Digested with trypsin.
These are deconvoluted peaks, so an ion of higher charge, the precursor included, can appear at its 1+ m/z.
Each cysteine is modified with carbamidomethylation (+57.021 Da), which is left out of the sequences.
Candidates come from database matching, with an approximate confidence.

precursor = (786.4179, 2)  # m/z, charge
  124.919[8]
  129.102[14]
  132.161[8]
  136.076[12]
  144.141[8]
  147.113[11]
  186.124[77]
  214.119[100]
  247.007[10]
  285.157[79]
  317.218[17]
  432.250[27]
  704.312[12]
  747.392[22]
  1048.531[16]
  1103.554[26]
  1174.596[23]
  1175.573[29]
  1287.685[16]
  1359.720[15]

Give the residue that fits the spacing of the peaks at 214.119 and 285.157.
A gap of 71.038 fits alanine (A), residue mass 71.037.

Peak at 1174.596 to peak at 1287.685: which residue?
The peaks are 113.089 apart, matching leucine or isoleucine (L/I) with residue mass 113.084.

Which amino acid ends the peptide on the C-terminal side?
That is lysine (K).

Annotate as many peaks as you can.
147.113 y(1) | 317.218 y(3) | 432.250 y(4) | 747.392 y(7) | 1103.554 y(10) | 1174.596 y(11) | 1287.685 y(12) | 214.119 b(2) | 285.157 b(3) | 129.102 y(1)-H2O | 186.124 a(2)

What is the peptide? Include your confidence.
{"NVALADQIESVN[Deamidated]AVK": 0.98}

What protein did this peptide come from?
Bystin (LOC113492674, A0A7E5VCQ9, Trichoplusia ni), residues 15 to 29.

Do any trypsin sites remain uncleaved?
No site was missed.